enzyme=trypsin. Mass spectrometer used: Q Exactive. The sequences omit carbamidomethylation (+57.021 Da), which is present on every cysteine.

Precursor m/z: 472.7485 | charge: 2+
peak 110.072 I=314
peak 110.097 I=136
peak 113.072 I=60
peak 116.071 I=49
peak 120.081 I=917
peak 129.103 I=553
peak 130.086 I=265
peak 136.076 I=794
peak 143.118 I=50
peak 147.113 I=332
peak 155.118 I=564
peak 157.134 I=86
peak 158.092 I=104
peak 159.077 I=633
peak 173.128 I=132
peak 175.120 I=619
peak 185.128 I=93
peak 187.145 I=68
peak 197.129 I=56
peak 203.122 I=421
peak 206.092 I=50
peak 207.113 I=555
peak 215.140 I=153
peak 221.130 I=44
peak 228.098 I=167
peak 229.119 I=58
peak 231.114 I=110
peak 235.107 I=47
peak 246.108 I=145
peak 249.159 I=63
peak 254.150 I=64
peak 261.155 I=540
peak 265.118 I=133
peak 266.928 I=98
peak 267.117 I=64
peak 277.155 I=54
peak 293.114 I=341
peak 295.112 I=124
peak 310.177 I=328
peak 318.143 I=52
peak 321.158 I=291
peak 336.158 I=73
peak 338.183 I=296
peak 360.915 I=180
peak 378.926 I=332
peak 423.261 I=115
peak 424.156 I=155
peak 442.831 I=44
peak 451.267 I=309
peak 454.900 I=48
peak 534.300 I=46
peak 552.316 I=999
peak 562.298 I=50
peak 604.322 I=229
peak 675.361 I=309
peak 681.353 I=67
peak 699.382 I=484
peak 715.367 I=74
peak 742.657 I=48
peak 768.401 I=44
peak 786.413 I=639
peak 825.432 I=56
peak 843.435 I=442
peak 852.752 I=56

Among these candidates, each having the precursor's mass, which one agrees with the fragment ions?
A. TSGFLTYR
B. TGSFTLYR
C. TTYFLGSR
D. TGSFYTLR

Option B. Matched b and y ions: 6 for A, 9 for B, 2 for C and 7 for D.

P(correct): 99%
Peak identities: 120.081 -> imm F, 136.076 -> imm Y, 158.092 -> y1-NH3, 159.077 -> b2, 175.120 -> y1, 187.145 -> TL-CO internal, 197.129 -> TL-H2O internal, 207.113 -> SF-CO internal, 215.140 -> TL internal, 228.098 -> b3-H2O, 235.107 -> SF internal, 246.108 -> b3, 249.159 -> LY-CO internal, 277.155 -> LY internal, 318.143 -> SFT-H2O internal, 321.158 -> y2-NH3, 336.158 -> SFT internal, 338.183 -> y2, 451.267 -> y3, 534.300 -> y4-H2O, 552.316 -> y4, 699.382 -> y5, 768.401 -> y6-H2O, 786.413 -> y6, 825.432 -> y7-H2O, 843.435 -> y7